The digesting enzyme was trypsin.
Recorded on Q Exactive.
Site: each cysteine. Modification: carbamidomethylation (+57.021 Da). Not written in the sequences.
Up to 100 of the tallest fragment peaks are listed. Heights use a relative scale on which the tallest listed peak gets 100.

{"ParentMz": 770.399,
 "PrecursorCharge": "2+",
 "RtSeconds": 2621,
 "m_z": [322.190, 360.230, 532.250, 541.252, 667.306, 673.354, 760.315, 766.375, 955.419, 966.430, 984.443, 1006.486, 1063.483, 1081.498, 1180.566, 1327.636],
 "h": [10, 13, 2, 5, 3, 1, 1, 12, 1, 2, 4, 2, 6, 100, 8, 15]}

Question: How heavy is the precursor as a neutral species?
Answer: M = (m/z − 1.00728) × 2 = 1538.783 Da.

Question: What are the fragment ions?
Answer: 322.190 [y2 +FR]; 667.306 [y5 +ETD]; 766.375 [y6 +V]; 984.443 [y7 +W[+31.9898]]; 1081.498 [y8 +P]; 541.252 [y8^2]; 1180.566 [y9 +V]; 1327.636 [y10 +F]; 360.230 [b3 +VLF]; 966.430 [y7-H2O]; 1063.483 [y8-H2O]; 532.250 [y8-H2O^2]; 760.315 [int. PW[+31.9898]VETD]

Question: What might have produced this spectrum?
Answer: VLFVPW[+31.9898]VETDFR (prob. 90%)

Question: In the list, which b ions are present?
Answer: b3.

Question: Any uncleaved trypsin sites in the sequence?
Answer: No, none.

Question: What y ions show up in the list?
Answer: y2, y5, y6, y7, y8, y9 and y10.

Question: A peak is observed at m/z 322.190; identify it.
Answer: Identity of m/z 322.190: y2 - the last 2 residues (FR), charge 1+.